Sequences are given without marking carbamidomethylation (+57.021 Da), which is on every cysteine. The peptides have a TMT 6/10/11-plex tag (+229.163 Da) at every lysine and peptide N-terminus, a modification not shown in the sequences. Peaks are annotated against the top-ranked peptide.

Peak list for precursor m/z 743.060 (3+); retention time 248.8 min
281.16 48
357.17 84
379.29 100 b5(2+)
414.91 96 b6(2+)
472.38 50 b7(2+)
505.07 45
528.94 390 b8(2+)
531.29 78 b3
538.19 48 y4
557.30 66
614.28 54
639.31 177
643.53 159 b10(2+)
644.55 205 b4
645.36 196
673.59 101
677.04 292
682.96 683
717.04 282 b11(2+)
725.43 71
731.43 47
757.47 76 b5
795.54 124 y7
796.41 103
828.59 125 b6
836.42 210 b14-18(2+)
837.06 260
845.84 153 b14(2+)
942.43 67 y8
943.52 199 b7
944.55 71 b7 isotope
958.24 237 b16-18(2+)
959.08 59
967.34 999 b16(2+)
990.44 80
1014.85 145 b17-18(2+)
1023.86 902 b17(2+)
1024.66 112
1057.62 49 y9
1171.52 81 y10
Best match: TTVLLADINDFGTVNEIY
P(correct): 90%
Alternatives: none found
Theoretical neutral mass: 2226.1623 Da
Share of listed intensity explained: 66%
Backbone bonds with an ion: 12 of 17

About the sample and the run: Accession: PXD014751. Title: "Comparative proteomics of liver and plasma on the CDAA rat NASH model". Organism: Rattus norvegicus. Recorded for this sample: strain: Han Wistar (RjHan:WI); time: 12 weeks on diet; diet: CDAA and CSAA animals mixed in one TMT plex. Digestion enzyme: trypsin. Spectra were acquired by CID fragmentation; the instrument was Orbitrap Fusion Lumos. Fragment m/z values are accurate only to about 0.5.